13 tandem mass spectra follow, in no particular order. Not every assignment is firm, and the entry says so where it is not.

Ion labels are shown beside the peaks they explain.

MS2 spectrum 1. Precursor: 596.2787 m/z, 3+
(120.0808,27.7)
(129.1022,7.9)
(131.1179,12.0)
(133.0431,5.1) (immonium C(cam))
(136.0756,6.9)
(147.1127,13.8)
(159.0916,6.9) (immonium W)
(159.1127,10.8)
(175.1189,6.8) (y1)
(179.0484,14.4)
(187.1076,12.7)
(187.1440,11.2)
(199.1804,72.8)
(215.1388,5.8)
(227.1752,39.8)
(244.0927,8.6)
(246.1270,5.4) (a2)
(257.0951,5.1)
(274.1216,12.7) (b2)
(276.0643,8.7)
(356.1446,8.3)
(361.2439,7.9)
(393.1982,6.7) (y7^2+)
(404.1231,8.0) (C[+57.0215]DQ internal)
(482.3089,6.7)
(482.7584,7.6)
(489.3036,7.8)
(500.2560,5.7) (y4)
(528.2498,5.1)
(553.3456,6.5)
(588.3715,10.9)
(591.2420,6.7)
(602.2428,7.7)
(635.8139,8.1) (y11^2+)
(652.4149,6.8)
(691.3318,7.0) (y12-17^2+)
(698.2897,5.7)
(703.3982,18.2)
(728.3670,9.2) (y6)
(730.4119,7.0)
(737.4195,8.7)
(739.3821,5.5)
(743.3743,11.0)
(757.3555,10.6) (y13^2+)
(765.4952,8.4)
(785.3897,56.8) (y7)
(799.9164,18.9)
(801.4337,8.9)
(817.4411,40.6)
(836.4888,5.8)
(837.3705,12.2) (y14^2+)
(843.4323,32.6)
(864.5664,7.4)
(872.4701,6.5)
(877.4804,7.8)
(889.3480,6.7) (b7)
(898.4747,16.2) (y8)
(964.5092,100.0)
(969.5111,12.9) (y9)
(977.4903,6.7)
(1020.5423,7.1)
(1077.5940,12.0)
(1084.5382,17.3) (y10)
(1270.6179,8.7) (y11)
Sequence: IC[+57.0215]DQWDALGS[+27.9949]LTHSR (confidence 0.40); IC[+57.0215]DQWDALGSLTHS[+27.9949]R (confidence 0.30); IC[+57.0215]DQWDALGSLT[+27.9949]HSR (confidence 0.15)

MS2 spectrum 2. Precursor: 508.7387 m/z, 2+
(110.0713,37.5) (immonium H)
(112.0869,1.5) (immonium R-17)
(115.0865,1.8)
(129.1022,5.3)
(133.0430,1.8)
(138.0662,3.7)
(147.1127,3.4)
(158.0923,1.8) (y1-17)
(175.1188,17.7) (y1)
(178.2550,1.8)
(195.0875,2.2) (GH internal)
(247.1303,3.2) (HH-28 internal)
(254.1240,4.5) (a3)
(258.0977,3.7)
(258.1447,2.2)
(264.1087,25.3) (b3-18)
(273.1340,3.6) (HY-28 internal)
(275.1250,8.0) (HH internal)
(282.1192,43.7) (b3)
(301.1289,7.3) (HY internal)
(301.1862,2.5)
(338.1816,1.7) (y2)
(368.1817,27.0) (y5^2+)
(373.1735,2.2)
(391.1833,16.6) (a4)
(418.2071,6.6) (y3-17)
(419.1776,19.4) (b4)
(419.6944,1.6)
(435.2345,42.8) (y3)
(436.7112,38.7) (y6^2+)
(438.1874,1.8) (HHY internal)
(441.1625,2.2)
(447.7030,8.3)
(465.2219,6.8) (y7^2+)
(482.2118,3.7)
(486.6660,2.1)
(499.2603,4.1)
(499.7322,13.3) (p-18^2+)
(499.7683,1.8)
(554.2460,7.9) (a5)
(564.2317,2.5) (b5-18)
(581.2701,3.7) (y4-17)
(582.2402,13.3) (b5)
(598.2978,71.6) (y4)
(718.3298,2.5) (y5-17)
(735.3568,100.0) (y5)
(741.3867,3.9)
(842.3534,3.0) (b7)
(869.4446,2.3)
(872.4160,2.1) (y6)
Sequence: SGHHYPYR (confidence 0.99)

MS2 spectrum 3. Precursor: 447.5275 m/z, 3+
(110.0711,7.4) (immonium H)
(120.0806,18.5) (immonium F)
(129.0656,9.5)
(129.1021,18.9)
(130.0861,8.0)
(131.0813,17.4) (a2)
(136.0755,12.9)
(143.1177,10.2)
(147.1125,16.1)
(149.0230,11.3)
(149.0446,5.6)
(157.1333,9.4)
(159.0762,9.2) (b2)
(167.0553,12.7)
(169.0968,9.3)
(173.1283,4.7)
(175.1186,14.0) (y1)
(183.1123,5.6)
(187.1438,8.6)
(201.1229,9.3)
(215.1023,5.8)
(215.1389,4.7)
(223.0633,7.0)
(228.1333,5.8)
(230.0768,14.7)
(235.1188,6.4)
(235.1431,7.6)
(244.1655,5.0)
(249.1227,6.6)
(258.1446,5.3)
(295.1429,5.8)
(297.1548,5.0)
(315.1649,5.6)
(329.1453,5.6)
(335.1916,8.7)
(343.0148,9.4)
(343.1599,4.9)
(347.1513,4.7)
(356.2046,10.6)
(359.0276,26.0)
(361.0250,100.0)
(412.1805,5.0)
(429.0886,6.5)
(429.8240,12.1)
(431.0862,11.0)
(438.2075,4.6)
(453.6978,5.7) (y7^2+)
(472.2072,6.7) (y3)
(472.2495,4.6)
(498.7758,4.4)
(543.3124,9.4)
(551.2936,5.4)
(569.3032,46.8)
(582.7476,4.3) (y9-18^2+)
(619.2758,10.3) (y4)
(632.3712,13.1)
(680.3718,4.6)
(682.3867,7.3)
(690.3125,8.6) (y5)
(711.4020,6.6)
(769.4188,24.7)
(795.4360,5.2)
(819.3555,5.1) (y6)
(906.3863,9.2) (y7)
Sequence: SAEFSEAFHC[+57.0215]R (confidence 0.98)

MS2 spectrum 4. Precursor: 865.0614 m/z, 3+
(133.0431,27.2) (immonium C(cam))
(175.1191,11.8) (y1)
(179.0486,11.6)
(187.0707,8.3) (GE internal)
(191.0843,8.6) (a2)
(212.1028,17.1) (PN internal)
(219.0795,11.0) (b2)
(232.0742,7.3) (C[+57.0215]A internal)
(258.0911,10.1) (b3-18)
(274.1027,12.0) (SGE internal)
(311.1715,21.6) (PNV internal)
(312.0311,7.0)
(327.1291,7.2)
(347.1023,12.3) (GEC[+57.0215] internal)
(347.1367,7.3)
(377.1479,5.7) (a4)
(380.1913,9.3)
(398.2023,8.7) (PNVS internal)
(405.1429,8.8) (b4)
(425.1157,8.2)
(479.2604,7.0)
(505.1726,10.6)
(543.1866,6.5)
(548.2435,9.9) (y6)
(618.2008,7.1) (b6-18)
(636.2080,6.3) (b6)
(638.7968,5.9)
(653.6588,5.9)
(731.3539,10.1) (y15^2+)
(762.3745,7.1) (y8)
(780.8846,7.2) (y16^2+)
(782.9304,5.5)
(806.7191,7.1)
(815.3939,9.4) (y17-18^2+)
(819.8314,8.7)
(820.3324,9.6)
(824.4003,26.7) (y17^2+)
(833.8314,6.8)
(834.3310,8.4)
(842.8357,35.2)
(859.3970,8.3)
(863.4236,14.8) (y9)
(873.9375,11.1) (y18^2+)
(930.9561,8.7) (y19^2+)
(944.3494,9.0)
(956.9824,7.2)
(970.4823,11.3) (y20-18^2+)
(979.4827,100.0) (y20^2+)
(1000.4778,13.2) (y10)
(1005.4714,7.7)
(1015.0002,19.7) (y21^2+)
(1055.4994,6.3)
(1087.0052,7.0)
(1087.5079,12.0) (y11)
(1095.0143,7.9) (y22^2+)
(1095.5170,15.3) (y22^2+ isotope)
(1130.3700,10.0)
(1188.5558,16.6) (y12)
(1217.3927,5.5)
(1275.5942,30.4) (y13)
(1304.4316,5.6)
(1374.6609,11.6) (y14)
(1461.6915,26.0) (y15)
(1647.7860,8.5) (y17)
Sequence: MSGEC[+57.0215]APNVSVSVSTSHTTISGGGS[+27.9949]R (confidence 0.45); MSGEC[+57.0215]APNVSVSVSTSHTTIS[+27.9949]GGGSR (confidence 0.45); none of these (confidence 0.10)

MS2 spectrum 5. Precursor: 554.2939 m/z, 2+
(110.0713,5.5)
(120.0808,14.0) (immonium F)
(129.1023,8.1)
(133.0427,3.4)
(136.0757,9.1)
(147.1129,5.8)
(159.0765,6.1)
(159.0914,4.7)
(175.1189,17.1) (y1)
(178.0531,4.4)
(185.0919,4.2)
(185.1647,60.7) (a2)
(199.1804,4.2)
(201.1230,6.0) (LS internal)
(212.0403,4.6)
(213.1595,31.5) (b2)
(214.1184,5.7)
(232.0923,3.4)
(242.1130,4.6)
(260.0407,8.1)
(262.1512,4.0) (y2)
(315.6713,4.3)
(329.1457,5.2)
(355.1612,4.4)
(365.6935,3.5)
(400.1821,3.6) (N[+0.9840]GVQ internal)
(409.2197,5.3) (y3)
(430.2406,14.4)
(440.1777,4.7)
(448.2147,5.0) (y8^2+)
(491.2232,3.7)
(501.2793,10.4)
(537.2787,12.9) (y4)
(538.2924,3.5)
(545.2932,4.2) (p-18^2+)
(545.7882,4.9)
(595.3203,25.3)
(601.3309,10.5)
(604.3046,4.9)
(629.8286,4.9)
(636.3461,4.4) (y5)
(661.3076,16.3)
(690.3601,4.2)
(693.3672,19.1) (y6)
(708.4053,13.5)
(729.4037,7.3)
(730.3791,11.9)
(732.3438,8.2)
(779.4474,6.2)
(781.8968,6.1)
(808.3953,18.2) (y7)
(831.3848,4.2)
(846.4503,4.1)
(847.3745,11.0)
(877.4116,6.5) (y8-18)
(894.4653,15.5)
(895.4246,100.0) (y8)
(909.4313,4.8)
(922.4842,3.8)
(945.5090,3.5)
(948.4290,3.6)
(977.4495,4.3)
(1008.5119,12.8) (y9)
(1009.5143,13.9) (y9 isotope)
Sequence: VLSN[+0.9840]GVQFSR (confidence 0.99)

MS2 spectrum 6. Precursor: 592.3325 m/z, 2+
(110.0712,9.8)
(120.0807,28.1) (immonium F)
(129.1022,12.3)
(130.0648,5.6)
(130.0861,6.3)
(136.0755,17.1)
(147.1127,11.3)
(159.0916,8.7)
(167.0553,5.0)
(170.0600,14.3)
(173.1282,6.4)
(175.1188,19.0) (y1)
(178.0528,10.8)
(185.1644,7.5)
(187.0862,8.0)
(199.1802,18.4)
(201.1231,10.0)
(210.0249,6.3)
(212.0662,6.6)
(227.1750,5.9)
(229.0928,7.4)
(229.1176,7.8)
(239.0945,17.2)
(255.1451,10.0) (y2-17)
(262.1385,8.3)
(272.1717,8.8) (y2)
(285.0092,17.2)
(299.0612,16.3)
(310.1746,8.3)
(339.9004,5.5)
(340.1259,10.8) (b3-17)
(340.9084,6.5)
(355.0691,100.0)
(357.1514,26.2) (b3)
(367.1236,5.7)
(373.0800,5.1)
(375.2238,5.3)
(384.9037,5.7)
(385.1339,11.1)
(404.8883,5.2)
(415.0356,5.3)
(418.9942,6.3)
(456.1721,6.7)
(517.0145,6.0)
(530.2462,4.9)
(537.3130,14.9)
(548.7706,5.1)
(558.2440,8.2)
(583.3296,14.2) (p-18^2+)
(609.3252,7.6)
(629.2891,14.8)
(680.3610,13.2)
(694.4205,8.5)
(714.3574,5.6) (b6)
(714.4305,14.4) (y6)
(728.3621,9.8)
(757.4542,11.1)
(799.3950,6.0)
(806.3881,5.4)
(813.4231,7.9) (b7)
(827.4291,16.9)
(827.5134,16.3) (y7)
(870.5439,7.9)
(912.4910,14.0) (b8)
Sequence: [+27.9949]-RGDLPFVVPR (confidence 0.70); none of these (confidence 0.30)

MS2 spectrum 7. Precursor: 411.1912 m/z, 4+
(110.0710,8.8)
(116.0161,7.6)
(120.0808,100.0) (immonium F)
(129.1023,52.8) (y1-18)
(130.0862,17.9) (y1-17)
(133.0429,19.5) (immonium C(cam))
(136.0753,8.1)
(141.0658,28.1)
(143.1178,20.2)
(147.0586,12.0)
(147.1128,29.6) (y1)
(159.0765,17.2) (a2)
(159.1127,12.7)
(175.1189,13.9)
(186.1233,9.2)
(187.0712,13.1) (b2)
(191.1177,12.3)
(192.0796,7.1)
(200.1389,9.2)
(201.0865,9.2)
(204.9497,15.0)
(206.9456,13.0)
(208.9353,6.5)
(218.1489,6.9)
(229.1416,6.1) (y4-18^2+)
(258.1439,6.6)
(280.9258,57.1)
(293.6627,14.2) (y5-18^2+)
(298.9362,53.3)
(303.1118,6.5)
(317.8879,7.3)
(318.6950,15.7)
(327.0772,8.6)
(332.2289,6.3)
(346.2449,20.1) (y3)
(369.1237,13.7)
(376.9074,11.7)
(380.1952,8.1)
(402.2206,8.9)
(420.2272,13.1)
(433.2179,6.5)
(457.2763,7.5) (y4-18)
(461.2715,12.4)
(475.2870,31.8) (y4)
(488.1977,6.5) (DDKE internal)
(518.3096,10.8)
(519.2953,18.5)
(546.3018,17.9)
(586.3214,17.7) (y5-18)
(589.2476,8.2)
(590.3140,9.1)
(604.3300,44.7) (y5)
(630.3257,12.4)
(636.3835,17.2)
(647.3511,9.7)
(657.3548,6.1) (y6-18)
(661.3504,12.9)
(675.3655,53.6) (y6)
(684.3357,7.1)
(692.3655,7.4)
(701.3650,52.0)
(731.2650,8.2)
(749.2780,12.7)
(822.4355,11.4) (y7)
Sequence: ADDKETC[+57.0215]FAEEGK[+14.0157]K (confidence 0.75); ADDKETC[+57.0215]FAEE[+14.0157]GKK (confidence 0.10); none of these (confidence 0.15)

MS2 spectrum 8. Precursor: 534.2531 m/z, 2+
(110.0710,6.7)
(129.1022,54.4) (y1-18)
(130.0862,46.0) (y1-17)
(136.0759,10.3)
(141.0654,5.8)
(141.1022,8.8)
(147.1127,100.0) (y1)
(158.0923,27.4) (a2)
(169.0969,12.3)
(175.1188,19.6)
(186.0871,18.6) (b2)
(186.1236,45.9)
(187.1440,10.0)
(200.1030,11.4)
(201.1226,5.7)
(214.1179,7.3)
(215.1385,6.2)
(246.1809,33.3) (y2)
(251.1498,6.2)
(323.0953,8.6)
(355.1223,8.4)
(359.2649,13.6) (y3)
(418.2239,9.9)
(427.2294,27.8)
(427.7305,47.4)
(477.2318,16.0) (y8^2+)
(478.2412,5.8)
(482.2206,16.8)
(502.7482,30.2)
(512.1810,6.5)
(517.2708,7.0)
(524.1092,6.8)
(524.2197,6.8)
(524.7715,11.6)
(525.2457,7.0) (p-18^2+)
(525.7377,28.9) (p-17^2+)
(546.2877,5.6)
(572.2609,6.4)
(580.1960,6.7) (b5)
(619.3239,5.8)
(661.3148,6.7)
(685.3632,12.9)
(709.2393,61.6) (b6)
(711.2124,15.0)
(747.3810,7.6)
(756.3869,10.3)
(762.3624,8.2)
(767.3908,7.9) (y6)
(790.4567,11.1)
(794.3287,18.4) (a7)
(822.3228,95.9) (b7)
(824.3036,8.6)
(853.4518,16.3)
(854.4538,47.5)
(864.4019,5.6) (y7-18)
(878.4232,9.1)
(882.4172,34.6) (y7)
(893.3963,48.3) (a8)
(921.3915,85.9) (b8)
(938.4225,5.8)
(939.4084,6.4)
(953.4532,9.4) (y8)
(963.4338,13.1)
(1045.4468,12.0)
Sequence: NADQEELVK with a sodium ion in place of a proton (+21.982 Da) (unlocalised) (confidence 0.90)

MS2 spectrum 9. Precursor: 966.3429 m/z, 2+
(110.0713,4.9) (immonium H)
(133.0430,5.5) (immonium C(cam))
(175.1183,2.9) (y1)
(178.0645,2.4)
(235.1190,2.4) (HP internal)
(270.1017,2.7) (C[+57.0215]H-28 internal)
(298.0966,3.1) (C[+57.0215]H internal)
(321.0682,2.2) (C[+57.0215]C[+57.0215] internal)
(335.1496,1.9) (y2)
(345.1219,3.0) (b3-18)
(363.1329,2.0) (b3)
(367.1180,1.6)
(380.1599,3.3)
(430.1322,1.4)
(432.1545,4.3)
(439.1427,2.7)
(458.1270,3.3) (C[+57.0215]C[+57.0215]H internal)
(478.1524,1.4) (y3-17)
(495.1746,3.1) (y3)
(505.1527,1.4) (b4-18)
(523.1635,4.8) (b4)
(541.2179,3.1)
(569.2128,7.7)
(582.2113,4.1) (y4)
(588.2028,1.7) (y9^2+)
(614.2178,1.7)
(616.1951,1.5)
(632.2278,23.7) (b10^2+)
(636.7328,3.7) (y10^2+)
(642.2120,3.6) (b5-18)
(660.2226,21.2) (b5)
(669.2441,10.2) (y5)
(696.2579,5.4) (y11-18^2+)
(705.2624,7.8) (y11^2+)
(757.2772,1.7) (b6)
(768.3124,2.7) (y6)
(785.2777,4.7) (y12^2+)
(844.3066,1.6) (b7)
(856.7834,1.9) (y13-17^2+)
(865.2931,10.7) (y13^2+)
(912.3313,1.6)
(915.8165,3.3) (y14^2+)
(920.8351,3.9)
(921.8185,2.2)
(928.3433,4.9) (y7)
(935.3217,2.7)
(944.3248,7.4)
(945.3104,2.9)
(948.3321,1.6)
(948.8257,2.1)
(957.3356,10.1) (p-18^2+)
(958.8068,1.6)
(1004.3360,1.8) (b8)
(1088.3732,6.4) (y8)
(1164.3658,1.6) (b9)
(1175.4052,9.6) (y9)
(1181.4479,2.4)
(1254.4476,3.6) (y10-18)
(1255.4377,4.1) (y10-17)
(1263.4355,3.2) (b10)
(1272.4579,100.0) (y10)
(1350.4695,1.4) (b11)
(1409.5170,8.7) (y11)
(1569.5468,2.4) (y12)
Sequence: TTC[+57.0215]C[+57.0215]HPSC[+57.0215]C[+57.0215]VSSC[+57.0215]C[+57.0215]R (confidence 0.99)

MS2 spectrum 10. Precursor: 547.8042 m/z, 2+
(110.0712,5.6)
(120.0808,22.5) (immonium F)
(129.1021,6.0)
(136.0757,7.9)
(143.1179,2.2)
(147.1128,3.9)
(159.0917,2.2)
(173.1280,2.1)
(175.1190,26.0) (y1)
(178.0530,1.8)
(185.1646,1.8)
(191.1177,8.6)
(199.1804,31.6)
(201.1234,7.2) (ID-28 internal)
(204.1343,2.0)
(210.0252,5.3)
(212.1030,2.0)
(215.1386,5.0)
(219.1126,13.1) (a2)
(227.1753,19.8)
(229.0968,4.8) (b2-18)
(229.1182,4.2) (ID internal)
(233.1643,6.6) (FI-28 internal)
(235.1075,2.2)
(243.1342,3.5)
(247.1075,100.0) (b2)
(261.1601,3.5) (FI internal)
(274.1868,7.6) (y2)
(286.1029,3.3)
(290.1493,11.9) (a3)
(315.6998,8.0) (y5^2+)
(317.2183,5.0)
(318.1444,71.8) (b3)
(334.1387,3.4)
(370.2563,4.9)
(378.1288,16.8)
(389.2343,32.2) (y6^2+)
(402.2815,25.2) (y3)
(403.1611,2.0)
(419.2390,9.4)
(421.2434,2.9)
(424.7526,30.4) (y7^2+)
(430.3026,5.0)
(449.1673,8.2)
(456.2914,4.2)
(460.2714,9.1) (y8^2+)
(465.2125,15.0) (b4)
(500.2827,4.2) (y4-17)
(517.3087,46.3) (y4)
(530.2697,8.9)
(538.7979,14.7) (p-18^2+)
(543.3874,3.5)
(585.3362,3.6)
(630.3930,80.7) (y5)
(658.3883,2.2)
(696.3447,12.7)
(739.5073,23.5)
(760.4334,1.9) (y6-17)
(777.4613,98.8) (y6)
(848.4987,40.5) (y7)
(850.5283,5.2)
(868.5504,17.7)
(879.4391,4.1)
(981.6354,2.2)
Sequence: [+27.9949]-FAAFIDKVR (confidence 0.90)

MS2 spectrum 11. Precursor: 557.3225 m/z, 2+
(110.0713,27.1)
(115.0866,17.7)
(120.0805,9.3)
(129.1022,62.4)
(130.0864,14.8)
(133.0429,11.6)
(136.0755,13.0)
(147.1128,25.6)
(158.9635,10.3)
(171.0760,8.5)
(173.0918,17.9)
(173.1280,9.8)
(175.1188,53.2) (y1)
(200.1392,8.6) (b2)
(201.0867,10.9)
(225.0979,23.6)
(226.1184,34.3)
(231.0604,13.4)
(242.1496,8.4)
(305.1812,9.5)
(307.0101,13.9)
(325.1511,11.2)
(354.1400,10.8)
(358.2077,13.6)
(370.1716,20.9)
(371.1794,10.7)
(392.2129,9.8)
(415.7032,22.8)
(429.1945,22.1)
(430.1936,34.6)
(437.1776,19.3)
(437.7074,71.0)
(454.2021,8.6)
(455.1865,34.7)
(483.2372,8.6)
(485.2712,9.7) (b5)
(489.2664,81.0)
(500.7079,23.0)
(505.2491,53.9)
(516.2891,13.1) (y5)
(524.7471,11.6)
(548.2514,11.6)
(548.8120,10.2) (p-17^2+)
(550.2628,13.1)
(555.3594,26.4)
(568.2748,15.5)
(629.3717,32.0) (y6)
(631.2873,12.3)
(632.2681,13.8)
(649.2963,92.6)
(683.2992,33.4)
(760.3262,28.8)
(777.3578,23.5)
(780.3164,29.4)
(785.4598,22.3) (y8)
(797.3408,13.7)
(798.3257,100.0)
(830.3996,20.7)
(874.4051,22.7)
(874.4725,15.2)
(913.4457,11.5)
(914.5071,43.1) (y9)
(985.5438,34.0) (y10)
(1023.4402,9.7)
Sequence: KAQ[+0.9840]GVLAAQAR (confidence 0.90)

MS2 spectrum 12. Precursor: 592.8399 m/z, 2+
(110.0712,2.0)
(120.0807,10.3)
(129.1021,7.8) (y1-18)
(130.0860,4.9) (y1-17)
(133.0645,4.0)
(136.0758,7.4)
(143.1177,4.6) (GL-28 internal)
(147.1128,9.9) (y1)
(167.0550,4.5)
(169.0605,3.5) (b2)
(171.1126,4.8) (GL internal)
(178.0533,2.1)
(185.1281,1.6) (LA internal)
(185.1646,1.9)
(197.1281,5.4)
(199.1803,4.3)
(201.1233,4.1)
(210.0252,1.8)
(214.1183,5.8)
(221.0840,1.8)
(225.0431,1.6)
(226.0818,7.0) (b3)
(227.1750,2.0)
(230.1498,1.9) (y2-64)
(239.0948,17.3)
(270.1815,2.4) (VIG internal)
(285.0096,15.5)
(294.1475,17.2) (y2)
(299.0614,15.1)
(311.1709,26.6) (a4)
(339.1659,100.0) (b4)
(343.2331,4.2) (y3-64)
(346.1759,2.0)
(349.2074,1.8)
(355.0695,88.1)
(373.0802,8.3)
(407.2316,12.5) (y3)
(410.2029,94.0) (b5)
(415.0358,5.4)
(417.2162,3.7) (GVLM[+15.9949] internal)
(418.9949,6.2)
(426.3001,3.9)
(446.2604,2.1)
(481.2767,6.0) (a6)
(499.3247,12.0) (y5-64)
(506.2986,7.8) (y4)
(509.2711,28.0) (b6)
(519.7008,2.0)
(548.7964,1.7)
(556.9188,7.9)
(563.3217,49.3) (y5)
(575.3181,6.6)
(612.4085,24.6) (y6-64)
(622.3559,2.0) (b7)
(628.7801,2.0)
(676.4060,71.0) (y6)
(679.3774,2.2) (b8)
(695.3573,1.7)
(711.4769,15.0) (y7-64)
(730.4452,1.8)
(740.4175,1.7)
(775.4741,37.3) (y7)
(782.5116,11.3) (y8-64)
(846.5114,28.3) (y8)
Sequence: AD[-18.0106]GLAVIGVLM[+15.9949]K (confidence 0.85); none of these (confidence 0.15)

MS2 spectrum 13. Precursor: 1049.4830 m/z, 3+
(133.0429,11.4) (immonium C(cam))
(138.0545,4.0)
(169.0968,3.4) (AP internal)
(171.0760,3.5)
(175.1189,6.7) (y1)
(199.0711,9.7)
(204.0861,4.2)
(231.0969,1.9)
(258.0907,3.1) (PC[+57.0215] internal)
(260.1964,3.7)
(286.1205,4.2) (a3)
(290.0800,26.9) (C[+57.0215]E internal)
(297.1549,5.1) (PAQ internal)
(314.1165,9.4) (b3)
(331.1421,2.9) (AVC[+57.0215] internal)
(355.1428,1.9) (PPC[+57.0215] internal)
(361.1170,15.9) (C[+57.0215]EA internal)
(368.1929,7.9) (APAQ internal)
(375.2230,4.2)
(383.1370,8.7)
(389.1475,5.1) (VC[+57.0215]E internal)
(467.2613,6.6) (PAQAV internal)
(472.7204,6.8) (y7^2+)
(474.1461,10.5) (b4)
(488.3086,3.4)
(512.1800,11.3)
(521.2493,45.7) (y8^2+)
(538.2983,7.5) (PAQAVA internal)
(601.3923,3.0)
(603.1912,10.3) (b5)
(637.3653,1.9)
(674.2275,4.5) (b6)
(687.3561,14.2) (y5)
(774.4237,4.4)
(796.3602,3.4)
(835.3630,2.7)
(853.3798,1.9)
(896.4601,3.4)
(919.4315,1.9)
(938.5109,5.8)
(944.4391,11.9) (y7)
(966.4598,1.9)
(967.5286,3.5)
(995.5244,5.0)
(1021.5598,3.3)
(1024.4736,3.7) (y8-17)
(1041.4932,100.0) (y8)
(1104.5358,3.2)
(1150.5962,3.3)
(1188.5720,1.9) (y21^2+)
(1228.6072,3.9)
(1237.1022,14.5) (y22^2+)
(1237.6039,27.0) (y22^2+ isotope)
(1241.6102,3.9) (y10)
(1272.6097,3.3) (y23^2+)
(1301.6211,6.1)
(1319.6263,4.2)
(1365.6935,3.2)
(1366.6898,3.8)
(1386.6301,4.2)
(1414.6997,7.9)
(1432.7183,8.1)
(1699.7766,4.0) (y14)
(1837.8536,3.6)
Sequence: C[+39.9949]AVC[+57.0215]EAPAQAVAVHSQDQSIPPC[+57.0215]PQTWR (confidence 0.40); none of these (confidence 0.60)

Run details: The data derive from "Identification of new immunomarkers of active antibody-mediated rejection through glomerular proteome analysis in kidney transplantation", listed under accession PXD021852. The sample comes from Homo sapiens. Glomeruli were laser-microdissected from formalin-fixed kidney allograft biopsies to characterise the glomerular proteome of active and chronic active antibody-mediated rejection compared with stable graft controls. Each biopsy was analysed in duplicate by label-free proteomics. Proteins were digested with trypsin. Spectrometer: Orbitrap Fusion Lumos.